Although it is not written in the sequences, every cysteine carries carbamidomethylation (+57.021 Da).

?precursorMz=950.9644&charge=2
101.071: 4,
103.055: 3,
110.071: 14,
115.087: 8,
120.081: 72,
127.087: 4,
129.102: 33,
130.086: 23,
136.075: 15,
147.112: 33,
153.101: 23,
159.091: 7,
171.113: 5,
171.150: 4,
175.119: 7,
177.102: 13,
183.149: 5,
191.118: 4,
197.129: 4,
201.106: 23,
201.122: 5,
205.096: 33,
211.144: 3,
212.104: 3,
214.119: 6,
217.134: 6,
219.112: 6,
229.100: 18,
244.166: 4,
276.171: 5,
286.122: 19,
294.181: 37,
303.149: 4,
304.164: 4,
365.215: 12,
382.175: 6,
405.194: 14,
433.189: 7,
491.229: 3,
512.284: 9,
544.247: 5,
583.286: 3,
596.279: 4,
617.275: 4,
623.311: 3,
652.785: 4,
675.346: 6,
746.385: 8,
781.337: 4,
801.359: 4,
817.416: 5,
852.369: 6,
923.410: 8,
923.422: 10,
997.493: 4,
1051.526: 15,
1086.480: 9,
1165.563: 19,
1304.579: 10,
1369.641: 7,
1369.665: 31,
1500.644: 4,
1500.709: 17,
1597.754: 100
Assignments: [(110.071, "imm. H"), (120.081, "imm. F"), (129.102, "y1-H2O"), (130.086, "y1-NH3"), (136.075, "imm. Y"), (147.112, "y1"), (177.102, "a2"), (191.118, "internal FA-CO"), (197.129, "internal VP"), (201.106, "internal PM-CO"), (205.096, "b2"), (212.104, "internal GGP"), (219.112, "internal FA"), (229.100, "internal PM"), (276.171, "a3"), (286.122, "internal PMG"), (294.181, "y2"), (304.164, "b3"), (365.215, "y3"), (382.175, "internal AYF"), (433.189, "internal PMGF"), (512.284, "y4"), (583.286, "y11++"), (675.346, "y5"), (746.385, "y6"), (817.416, "y7"), (1051.526, "y9"), (1165.563, "y11"), (1369.665, "y13"), (1500.709, "y14"), (1597.754, "y15")]
Peptide candidates:
1. FGVPMGFGGPHAAYFAFK (confidence 99%)
Elemental formula: C94H125N21O20S; Monoisotopic mass: 1899.9130 Da; Intensity explained: 75%; Bonds covered: 13 of 17; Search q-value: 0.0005; Neutral mass: 1899.914 Da; Residues whose order the peaks leave open: F1-G2, G6-F7, P10-H11

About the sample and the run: The enzyme used for digestion was trypsin. The mass spectrometer was Q Exactive. Fragment peaks have been charge-reduced to 1+ wherever their charge could be determined.